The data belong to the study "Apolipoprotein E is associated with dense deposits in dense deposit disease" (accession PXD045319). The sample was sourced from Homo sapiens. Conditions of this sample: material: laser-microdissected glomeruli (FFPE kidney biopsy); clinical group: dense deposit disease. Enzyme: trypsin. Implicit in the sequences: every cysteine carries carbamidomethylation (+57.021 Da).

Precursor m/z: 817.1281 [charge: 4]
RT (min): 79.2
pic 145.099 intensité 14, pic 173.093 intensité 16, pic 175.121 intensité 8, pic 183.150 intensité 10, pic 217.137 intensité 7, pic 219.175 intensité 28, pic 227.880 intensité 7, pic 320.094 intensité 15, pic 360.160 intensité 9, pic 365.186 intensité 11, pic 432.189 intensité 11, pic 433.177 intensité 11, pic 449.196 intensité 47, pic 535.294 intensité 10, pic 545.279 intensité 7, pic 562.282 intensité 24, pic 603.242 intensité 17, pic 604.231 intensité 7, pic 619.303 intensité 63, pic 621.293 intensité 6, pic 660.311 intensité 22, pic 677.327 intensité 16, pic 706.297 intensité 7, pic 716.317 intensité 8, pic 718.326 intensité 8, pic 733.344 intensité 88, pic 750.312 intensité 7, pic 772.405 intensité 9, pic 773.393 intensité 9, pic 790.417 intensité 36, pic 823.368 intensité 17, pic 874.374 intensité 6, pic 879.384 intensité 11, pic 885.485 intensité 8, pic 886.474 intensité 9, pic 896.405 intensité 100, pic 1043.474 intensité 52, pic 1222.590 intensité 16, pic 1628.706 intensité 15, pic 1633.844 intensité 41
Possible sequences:
  TAGYGINILGM[Oxidation]DPLSTPFDNEFYNGLCNR [very likely, 90%]
Molecular formula: C143H213N37O47S2
Intensity explained: 82%
Bond coverage: 12 of 28
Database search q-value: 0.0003
Protein's organism: Homo sapiens
Order not shown by the fragments: T1-A2, G3-N7, L9-D12, P13-T16, P17-E21, C27-N28
Fragment matches: 145.099: a2, 173.093: b2, 175.121: y1, 320.094: internal-GM[Oxidation]D, 360.160: internal-PFD, 432.189: b5-H2O, 433.177: internal-LGM[Oxidation]D, 449.196: y3, 545.279: b6-H2O, 562.282: y4, 603.242: internal-PFDNE, 619.303: y5, 660.311: b7-NH3, 677.327: b7, 716.317: y6-NH3, 733.344: y6, 750.312: internal-PFDNEF, 772.405: b8-H2O, 773.393: b8-NH3, 790.417: b8, 823.368: y13²⁺, 879.384: y7-NH3, 885.485: b9-H2O, 886.474: b9-NH3, 896.405: y7, 1043.474: y8, 1222.590: b12, 1628.706: y13-NH3